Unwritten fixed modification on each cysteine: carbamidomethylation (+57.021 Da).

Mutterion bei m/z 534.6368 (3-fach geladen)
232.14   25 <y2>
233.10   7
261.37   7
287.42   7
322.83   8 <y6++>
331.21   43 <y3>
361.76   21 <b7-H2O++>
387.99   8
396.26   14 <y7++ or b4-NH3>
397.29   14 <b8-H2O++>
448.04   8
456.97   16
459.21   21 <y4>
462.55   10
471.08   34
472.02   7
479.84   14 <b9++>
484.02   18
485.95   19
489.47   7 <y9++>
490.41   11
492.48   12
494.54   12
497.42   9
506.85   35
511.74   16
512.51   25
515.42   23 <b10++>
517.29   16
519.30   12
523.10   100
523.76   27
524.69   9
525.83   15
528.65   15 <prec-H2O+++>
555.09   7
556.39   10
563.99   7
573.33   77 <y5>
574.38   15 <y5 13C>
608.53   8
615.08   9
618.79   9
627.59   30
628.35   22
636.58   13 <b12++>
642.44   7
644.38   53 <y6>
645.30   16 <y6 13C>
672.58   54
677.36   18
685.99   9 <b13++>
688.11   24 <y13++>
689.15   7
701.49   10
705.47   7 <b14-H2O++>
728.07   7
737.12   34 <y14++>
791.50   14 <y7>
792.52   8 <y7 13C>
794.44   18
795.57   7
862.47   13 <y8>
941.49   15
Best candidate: QVGKLVDAFANQVGR
Posterior probability: 0.99
Runners-up: -
Modified residues: none | Share of listed intensity explained: 42% | Bonds covered: 10 of 14 | Neutral mass: 1600.889 Da | Order taken from the database: G3-V6, G14-R15

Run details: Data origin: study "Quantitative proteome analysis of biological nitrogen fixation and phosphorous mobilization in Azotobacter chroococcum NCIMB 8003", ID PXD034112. The sample: organism: Azotobacter chroococcum; strain: NCIMB 8003; material: cells. Digestion protease: trypsin. The instrument in this experiment was Orbitrap Fusion; ions were fragmented by CID. Fragments were measured at unit resolution, so match them within 0.5 m/z.